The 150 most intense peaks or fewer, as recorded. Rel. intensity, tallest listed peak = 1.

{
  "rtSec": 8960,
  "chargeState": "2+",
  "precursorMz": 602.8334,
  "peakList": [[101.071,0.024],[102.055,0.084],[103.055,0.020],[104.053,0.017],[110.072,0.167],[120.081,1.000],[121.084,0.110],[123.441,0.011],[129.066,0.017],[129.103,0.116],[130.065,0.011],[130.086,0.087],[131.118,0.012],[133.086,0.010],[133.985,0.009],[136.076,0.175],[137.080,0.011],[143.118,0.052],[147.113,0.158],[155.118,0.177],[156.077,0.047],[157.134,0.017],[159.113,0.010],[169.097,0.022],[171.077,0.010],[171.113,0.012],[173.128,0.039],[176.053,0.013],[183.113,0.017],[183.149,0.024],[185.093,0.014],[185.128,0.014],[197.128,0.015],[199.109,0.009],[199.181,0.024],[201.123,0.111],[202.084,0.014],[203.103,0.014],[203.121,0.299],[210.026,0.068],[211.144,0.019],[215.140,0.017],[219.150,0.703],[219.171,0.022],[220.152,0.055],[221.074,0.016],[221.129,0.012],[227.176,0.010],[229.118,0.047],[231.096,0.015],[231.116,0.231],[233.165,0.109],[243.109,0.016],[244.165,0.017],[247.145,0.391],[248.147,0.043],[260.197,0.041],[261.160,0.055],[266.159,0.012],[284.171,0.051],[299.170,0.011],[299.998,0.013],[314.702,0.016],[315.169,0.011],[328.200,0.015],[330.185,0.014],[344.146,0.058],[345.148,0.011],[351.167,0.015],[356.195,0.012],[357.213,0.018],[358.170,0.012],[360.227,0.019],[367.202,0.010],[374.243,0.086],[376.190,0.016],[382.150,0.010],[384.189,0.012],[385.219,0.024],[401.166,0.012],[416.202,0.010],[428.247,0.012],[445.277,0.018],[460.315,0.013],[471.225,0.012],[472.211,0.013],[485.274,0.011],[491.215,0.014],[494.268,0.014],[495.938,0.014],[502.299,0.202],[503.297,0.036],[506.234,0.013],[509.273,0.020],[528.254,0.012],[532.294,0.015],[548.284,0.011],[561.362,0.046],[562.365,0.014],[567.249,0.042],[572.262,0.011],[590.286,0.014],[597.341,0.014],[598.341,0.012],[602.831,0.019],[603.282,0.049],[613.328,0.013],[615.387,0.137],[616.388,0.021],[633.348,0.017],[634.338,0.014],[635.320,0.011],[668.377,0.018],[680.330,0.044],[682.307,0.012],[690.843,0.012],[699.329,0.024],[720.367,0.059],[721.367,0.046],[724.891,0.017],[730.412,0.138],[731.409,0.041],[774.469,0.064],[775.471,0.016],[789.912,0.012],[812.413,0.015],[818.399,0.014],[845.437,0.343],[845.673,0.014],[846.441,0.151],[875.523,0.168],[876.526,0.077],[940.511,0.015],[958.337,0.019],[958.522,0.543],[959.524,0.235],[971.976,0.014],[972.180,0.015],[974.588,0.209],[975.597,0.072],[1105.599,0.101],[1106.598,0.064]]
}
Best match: VFLDDIGANLK
Probability correct: 99%
Share of listed intensity explained: 62%
Cleavages seen: 10 of 10
Taxon: Homo sapiens
Residues the ladder does not order: none
Peak assignments:
- 120.081: imm. F
- 219.150: a2
- 958.522: y9
- 247.145: b2
- 845.437: y8
- 959.524: y9 isotope
- 502.299: y5
- 147.113: y1
- 846.441: y8 isotope
- 730.412: y7
- 615.387: y6
- 129.103: y1-H2O
- 201.123: int. LD-CO
- 121.084: imm. F isotope
- 233.165: int. FL-CO
- 1105.599: y10
- 130.086: y1-NH3
- 374.243: y3
- 1106.598: y10 isotope
- 344.146: int. LDD
- 261.160: int. FL
- 220.152: a2 isotope
- 143.118: int. IG-CO
- 229.118: int. LD
- 248.147: b2 isotope
- 260.197: y2
- 731.409: y7 isotope
- 101.071: int. GA-CO
- 616.388: y6 isotope
- 602.831: precursor++
- 360.227: b3
- 445.277: y4
- 357.213: y3-NH3
- 129.066: int. GA
- 376.190: int. FLD
- 243.109: int. GAN
- 940.511: y9-H2O
- 491.215: int. FLDD
- 590.286: b5
- 171.113: int. IG
- 428.247: y4-NH3
- 356.195: int. IGAN
- 401.166: int. DDIG
- 485.274: y5-NH3
- 299.170: int. ANL
- 345.148: int. LDD isotope

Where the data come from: Sample origin: Homo sapiens. The sample: method: Q Exactive, LC-MS/MS. Fragmentation type: HCD.